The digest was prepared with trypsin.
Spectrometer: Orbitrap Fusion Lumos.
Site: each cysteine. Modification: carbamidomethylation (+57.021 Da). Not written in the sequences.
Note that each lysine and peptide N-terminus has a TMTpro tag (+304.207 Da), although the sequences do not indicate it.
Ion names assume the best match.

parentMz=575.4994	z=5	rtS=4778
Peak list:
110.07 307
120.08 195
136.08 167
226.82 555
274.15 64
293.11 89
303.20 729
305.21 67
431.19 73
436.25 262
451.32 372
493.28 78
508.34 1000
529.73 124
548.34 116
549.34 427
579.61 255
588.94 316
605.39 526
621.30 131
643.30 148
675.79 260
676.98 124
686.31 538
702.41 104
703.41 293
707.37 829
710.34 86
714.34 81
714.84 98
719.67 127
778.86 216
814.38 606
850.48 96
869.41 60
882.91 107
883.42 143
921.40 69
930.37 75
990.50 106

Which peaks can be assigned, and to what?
{"451.32": "y1", "508.34": "y2", "605.39": "y3", "303.20": "y3^2", "436.25": "b1", "493.28": "b2", "707.37": "b4", "990.50": "b6", "621.30": "b8^2", "714.34": "b9^2", "778.86": "b10^2", "814.38": "b11^2", "882.91": "b12^2", "588.94": "b12^3", "643.30": "b13^3", "686.31": "b14^3", "293.11": "internal-YE", "110.07": "imm(H)", "136.08": "imm(Y)", "305.21": "intact tag", "714.84": "b9^2 13C", "883.42": "b12^2 13C"}

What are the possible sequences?
1. MGVDPWHNWEAHYEVLPGK | 99%

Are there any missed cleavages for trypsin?
No.

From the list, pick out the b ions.
b1, b2, b4, b6, b8, b9, b10, b11, b12, b13 and b14.

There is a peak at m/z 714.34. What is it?
The ion b9^2 gives the peak at m/z 714.34; it corresponds to the first 9 residues (MGVDPWHNW), charge 2+.

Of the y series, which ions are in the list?
y1, y2 and y3.